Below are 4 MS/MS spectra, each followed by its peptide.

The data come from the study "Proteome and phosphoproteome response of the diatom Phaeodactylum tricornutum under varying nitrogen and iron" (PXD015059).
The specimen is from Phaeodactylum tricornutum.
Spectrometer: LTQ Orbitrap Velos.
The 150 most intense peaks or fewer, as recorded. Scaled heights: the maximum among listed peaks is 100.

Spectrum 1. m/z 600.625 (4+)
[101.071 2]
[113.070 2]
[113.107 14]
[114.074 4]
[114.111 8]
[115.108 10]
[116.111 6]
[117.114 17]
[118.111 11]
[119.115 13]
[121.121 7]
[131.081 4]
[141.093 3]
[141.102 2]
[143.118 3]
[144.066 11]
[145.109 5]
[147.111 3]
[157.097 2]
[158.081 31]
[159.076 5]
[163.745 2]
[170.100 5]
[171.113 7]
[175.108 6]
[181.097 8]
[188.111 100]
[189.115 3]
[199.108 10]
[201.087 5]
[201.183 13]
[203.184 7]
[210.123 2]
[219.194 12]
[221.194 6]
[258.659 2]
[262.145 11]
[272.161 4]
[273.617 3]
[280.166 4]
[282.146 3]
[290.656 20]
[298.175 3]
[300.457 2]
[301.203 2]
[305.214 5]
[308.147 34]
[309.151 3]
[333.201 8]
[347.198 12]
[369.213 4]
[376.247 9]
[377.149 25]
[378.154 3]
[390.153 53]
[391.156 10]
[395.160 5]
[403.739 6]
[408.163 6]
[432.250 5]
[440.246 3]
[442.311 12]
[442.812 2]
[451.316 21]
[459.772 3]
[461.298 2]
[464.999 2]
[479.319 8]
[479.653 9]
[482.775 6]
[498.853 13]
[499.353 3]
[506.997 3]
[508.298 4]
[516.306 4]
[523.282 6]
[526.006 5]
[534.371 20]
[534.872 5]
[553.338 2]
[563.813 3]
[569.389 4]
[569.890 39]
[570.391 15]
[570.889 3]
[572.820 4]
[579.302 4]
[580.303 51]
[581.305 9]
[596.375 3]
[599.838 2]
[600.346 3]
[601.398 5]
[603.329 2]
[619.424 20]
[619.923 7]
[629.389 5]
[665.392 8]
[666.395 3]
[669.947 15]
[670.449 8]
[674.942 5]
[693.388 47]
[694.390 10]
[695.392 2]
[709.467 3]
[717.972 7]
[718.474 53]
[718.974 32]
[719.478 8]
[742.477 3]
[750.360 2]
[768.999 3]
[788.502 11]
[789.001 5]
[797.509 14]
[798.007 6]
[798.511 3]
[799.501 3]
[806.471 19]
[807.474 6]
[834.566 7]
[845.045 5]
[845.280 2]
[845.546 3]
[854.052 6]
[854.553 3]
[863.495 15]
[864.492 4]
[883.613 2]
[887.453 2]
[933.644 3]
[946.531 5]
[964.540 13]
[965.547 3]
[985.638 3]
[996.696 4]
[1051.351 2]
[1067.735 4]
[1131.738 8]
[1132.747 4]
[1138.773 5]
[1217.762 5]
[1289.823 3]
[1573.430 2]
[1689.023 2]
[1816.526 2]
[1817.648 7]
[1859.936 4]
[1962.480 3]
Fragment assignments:
113.107: tag reporter
114.111: tag reporter
115.108: tag reporter
116.111: tag reporter
117.114: tag reporter
118.111: tag reporter
119.115: tag reporter
121.121: tag reporter
131.081: internal-GT-CO
143.118: internal-GL-CO
159.076: internal-GT
171.113: internal-GL
181.097: internal-TP-H2O
199.108: internal-TP
272.161: internal-LGT
280.166: internal-PTV-H2O
298.175: internal-PTV
305.214: whole tag
369.213: internal-LGTP
376.247: b1
440.246: internal-PTVAA
442.311: y2++
442.812: y2++ isotope
451.316: y1
479.319: y8+++
479.653: y8+++ isotope
498.853: y3++
499.353: y3++ isotope
516.306: b3-CH4SO
523.282: b2
534.371: y4++
534.872: y4++ isotope
553.338: internal-PTVAAL
569.890: y5++
570.391: y5++ isotope
570.889: y5++ 2nd isotope
580.303: b3
581.305: b3 isotope
619.424: y6++
619.923: y6++ isotope
629.389: b4-CH4SO
665.392: a4
666.395: a4 isotope
669.947: y7++
670.449: y7++ isotope
693.388: b4
694.390: b4 isotope
695.392: b4 2nd isotope
709.467: y8-H2O++
718.474: y8++
718.974: y8++ isotope
719.478: y8++ 2nd isotope
742.477: b5-CH4SO
768.999: y9++
788.502: y10-H2O++
789.001: y10-H2O++ isotope
797.509: y10++
798.007: y10++ isotope
798.511: y10++ 2nd isotope
799.501: b6-CH4SO
806.471: b5
807.474: b5 isotope
845.045: y11-H2O++
845.546: y11-H2O++ isotope
854.052: y11++
854.553: y11++ isotope
863.495: b6
864.492: b6 isotope
883.613: y2
946.531: b7-H2O
964.540: b7
965.547: b7 isotope
996.696: y3
1067.735: y4
1138.773: y5
Candidates, best first:
- [+304.2054]-AM[+15.9949]GLLGTPTVAALK[+304.2054]K[+304.2054] - firm
Mods: an iTRAQ 8-plex tag on the N-terminus, oxidation on M2, an iTRAQ 8-plex tag on K14 and an iTRAQ 8-plex tag on K15; Share of listed intensity explained: 57%

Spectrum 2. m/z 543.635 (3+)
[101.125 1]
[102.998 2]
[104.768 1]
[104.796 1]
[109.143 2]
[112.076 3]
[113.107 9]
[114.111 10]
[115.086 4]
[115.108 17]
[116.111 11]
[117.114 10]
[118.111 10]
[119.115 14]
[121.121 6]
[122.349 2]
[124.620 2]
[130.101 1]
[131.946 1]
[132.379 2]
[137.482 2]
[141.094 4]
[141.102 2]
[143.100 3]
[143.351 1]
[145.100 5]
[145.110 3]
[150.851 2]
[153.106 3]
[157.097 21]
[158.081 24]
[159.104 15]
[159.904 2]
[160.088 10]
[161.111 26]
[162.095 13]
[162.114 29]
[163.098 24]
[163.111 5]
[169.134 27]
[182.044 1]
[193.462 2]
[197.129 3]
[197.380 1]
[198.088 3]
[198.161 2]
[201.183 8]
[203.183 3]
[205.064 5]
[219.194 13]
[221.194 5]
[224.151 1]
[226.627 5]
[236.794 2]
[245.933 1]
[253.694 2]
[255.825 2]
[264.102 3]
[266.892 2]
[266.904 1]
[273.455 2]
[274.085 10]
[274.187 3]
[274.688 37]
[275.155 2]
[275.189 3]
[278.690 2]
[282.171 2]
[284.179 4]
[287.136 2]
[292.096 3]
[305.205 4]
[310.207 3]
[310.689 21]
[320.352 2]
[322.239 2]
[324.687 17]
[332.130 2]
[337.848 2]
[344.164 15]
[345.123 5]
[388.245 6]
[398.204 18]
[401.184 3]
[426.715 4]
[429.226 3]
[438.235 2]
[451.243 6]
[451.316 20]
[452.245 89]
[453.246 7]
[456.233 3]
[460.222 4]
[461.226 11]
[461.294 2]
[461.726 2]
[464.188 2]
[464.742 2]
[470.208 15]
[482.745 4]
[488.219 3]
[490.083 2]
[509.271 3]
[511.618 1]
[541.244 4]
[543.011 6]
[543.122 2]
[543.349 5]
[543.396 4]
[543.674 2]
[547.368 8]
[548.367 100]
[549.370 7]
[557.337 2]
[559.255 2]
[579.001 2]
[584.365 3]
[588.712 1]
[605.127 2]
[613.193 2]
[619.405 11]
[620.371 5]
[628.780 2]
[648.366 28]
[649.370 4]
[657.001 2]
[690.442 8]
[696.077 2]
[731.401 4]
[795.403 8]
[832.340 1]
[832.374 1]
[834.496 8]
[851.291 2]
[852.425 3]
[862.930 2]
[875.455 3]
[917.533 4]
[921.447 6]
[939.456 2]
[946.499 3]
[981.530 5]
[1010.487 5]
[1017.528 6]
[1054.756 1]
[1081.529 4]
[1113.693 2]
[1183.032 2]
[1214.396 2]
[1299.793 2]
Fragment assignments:
113.107: tag reporter
114.111: tag reporter
115.108: tag reporter
116.111: tag reporter
117.114: tag reporter
118.111: tag reporter
119.115: tag reporter
121.121: tag reporter
169.134: internal-PV-CO
197.129: internal-PV
205.064: internal-M[+15.9949]G
274.085: internal-M[+15.9949]GS-H2O
274.688: y2++
275.189: y2++ isotope
287.136: internal-GSAA
292.096: internal-M[+15.9949]GS
310.207: y3++
344.164: internal-PVM[+15.9949]
401.184: internal-PVM[+15.9949]G
451.316: y1
452.245: b1
453.246: b1 isotope
488.219: internal-PVM[+15.9949]GS
548.367: y2
549.370: y2 isotope
559.255: internal-PVM[+15.9949]GSA
584.365: b3-CH4SO
619.405: y3
620.371: a3
648.366: b3
649.370: b3 isotope
690.442: y4
731.401: b4-CH4SO
795.403: b4
834.496: y6
852.425: b5
875.455: b6-CH4SO
917.533: y7-CH4SO
921.447: b6-H2O
939.456: b6
946.499: b7-CH4SO
981.530: y7
1010.487: b7
1017.528: b8-CH4SO
1081.529: b8
Candidates, best first:
- [+304.2054]-M[+15.9949]PVM[+15.9949]GSAAPK[+304.2054] - firm
Mods: an iTRAQ 8-plex tag on the N-terminus, oxidation on M1, oxidation on M4 and an iTRAQ 8-plex tag on K10; Share of listed intensity explained: 53%

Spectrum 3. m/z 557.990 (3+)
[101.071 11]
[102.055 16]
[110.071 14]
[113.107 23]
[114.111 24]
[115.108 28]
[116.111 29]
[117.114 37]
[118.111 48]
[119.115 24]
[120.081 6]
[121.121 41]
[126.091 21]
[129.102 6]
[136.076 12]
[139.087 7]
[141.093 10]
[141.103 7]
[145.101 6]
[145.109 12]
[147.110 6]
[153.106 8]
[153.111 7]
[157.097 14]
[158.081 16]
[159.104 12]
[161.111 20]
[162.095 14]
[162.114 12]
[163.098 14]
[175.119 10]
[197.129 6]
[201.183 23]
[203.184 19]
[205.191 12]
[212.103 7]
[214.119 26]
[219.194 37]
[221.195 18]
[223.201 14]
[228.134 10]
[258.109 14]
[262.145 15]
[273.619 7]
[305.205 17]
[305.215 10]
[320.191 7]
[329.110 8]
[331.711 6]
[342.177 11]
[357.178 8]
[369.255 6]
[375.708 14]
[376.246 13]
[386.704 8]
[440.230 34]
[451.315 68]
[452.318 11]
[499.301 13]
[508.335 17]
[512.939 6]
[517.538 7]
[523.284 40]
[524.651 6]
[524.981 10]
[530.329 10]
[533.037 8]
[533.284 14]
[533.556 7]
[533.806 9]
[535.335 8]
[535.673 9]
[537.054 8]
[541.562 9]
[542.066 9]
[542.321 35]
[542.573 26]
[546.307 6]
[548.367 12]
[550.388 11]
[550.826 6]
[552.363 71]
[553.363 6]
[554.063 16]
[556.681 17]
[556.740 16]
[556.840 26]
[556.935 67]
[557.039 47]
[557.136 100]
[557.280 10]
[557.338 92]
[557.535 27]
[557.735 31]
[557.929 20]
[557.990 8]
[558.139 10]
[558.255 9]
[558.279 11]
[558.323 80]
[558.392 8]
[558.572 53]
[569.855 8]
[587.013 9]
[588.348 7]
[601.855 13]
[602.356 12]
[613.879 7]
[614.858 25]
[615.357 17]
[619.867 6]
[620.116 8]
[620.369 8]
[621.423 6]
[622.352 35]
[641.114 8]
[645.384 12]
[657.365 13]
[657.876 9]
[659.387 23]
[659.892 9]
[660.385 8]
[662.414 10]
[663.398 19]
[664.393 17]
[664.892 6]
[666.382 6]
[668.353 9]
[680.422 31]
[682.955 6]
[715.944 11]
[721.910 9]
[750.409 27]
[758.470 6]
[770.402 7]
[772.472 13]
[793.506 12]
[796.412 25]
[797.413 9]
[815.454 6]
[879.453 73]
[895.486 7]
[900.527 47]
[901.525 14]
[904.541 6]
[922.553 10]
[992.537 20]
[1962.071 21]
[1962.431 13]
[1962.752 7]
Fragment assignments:
101.071: immonium Q
102.055: immonium E
113.107: tag reporter
114.111: tag reporter
115.108: tag reporter
116.111: tag reporter
117.114: tag reporter
118.111: tag reporter
119.115: tag reporter
121.121: tag reporter
305.215: whole tag
331.711: y3-H2O++
357.178: internal-VQE
376.246: b1
451.315: y1
452.318: y1 isotope
523.284: b2
535.335: y2-NH3
552.363: y2
553.363: y2 isotope
557.990: parent+++
622.352: b3
662.414: y3-H2O
663.398: y3-NH3
680.422: y3
750.409: b4
793.506: y4
815.454: b5-CH4SO
879.453: b5
904.541: y5-H2O
922.553: y5
992.537: b6
Candidates, best first:
- [+304.2054]-AM[+15.9949]VQELQTK[+304.2054] - firm
Mods: an iTRAQ 8-plex tag on the N-terminus, oxidation on M2 and an iTRAQ 8-plex tag on K9; Share of listed intensity explained: 29%

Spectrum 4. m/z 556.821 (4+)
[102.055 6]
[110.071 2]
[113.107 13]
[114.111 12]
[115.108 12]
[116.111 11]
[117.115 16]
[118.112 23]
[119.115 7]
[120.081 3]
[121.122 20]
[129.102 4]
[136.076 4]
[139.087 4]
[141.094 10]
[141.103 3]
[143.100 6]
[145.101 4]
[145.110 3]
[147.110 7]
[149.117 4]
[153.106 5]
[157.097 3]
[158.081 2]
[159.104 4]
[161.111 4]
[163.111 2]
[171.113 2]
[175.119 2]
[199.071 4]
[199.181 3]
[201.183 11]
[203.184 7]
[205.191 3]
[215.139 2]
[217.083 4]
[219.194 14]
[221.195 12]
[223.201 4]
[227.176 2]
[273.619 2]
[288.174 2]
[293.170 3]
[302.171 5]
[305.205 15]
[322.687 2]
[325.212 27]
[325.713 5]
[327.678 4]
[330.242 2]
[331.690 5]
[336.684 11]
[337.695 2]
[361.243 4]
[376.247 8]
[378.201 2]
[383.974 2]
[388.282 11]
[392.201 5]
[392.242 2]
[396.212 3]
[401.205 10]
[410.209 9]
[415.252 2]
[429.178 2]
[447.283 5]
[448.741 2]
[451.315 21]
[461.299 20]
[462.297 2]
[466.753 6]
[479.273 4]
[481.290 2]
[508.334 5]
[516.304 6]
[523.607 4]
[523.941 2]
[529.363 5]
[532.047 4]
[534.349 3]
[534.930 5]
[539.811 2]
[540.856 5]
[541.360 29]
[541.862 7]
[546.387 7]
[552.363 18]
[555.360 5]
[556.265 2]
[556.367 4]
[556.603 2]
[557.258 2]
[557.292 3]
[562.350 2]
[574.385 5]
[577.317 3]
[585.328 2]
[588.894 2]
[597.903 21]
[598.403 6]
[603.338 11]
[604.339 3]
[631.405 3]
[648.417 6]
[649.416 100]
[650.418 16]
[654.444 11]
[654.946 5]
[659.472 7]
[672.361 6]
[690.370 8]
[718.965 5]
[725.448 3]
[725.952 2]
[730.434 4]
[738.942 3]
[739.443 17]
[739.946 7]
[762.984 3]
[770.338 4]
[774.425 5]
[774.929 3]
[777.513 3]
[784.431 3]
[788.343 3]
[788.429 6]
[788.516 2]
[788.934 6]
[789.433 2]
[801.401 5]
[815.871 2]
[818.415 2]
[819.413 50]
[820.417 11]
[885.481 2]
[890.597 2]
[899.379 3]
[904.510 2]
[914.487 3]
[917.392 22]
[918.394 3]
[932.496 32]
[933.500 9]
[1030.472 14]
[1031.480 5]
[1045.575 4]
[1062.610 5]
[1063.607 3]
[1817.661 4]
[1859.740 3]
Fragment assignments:
102.055: immonium E
113.107: tag reporter
114.111: tag reporter
115.108: tag reporter
116.111: tag reporter
117.115: tag reporter
118.112: tag reporter
119.115: tag reporter
121.122: tag reporter
199.071: internal-SE-H2O
199.181: internal-LL-CO
217.083: internal-SE
227.176: internal-LL
325.212: y3++
325.713: y3++ isotope
361.243: y4+++
376.247: b1
447.283: b2
451.315: y1
516.304: b3-H3PO4
534.349: y2-H2O
541.360: y4++
541.862: y4++ isotope
546.387: internal-LK[+304.2054]
552.363: y2
588.894: y5-H2O++
597.903: y5++
598.403: y5++ isotope
603.338: b4-H3PO4
604.339: b4-H3PO4 isotope
631.405: y3-H2O
649.416: y3
650.418: y3 isotope
654.444: y6++
654.946: y6++ isotope
659.472: internal-LLK[+304.2054]
690.370: b5-H3PO4
718.965: y7++
739.443: b9-H3PO4++
739.946: b9-H3PO4++ isotope
770.338: b5-H2O
788.343: b5
788.429: b9++
788.516: internal-ELLK[+304.2054]
788.934: b9++ isotope
789.433: b9++ 2nd isotope
819.413: b6-H3PO4
820.417: b6-H3PO4 isotope
899.379: b6-H2O
917.392: b6
918.394: b6 isotope
932.496: b7-H3PO4
933.500: b7-H3PO4 isotope
1030.472: b7
1031.480: b7 isotope
1045.575: b8-H3PO4
Candidates, best first:
- [+304.2054]-AAS[+79.9663]SSELLK[+304.2054]PTK[+304.2054] - good
- [+304.2054]-AASS[+79.9663]SELLK[+304.2054]PTK[+304.2054] - speculative
The fragments leave the site open.
Mods: an iTRAQ 8-plex tag on the N-terminus, phosphorylation on S3, an iTRAQ 8-plex tag on K9 and an iTRAQ 8-plex tag on K12; Share of listed intensity explained: 62%